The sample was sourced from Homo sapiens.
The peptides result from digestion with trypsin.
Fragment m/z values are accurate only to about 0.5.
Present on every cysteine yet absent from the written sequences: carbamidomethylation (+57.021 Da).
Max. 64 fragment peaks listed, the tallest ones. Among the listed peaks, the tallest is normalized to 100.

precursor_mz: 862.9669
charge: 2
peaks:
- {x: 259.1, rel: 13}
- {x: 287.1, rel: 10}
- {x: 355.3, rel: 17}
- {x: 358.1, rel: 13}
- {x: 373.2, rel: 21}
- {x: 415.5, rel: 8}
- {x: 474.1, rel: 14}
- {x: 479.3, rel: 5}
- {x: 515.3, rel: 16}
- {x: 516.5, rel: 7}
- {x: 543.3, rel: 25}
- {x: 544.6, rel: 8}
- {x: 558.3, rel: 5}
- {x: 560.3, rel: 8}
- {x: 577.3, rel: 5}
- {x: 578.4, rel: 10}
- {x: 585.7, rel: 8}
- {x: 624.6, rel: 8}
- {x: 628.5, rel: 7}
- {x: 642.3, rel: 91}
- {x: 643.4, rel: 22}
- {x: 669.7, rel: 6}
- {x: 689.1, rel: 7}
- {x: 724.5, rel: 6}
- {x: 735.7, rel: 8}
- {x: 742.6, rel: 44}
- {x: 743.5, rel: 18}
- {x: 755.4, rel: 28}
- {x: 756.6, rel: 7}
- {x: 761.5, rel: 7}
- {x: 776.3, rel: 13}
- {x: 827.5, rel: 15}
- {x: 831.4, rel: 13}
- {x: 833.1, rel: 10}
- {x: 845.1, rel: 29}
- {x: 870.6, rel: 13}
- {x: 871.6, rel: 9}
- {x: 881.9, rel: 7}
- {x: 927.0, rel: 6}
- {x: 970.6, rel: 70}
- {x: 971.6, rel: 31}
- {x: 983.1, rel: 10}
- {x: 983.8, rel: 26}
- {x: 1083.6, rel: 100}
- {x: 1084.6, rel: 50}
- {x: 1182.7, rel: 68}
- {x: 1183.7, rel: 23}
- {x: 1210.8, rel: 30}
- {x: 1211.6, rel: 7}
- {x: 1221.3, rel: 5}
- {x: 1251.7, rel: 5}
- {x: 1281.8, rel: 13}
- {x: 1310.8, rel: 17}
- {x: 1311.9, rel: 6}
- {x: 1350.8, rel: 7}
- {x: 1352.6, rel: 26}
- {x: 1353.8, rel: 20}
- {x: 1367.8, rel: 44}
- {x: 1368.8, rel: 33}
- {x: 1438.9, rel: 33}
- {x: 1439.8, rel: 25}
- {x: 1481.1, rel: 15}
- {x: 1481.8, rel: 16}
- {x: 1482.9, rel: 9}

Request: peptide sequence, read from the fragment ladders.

Precursor at m/z 862.9669 and 2+, hence neutral mass 1723.919 Da.

Here is the y series, read from the C-terminus and starting from water plus a proton (19.018):
y ion 373.2: +354.2 = a gap, left open
y ion 515.3: +142.1 = a mass that would fit A + A
y ion 628.5: +113.2 = L/I
y ion 742.6: +114.1 = N
y ion 970.6: +228.0 = a gap consistent with D + L/I, or E + V, or M + P, or N + N
y ion 1083.6: +113.0 = L/I
y ion 1182.7: +99.1 = V
y ion 1310.8: +128.1 = K/Q
y ion 1367.8: +57.0 = G
y ion 1438.9: +71.1 = A
Last y ion to whole peptide (MH+): 286.0 = a gap, left open

The b series is read from the N-terminus and starts from a proton (1.007):
b ion 287.1: +286.1 = a gap, left open
b ion 358.1: +71.0 = A
b ion 543.3: +185.2 = a gap consistent with A + N, or G + K/Q
b ion 642.3: +99.0 = V
b ion 755.4: +113.1 = L/I
b ion 870.6: +115.2 = D
b ion 1210.8: +340.2 = a gap, left open
b ion 1281.8: +71.0 = A
b ion 1481.8: +200.0 = a gap consistent with A + E, or L/I + S, or T + V
From the final b ion to the whole peptide (MH+ minus water): 225.1 = a gap consistent with K/Q + P

Given the precursor mass, the b ion at 870.6 and the y ion at 742.6 break bonds that are 112.7 apart: L/I
Given the precursor mass, the b ion at 1281.8 and the y ion at 373.2 break bonds that are 70.9 apart: A
Given the precursor mass, the b ion at 1481.8 and the y ion at 373.2 break bonds that are 129.1 apart: E

So far the sequence reads [286.1]AG(K/Q)VLDLNLAAE[225.1], with masses in place of the unread parts. Mass does not tell L from I, so L stands for either.

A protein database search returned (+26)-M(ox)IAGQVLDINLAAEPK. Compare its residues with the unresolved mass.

The gap of 286.1 is (+26)-M(ox)I, calculated 286.135.
The gap of 225.1 is PK, calculated 225.148.
The whole peptide comes to 1723.918 Da, against 1723.919 measured.

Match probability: 90%
Assigned peaks:
- 1083.6: y10
- 642.3: b6
- 970.6: y9
- 1182.7: y11
- 1084.6: y10 isotope
- 1367.8: y13
- 742.6: y7
- 1438.9: y14
- 1368.8: y13 isotope
- 971.6: y9 isotope
- 1210.8: b11
- 755.4: b7
- 543.3: b5
- 1439.8: y14 isotope
- 1183.7: y11 isotope
- 643.4: b6 isotope
- 373.2: y3
- 743.5: y7 isotope
- 355.3: y3-H2O
- 1310.8: y12
- 1481.8: b14
- 515.3: y5
- 1281.8: b12
- 259.1: a2
- 870.6: b8
- 358.1: b3
- 287.1: b2
- 1482.9: b14 isotope
- 871.6: b8 isotope
- 1211.6: b11 isotope
- 1350.8: y13-NH3
- 756.6: b7 isotope
- 628.5: y6
- 516.5: y5 isotope
- 724.5: y7-H2O
- 1311.9: y12 isotope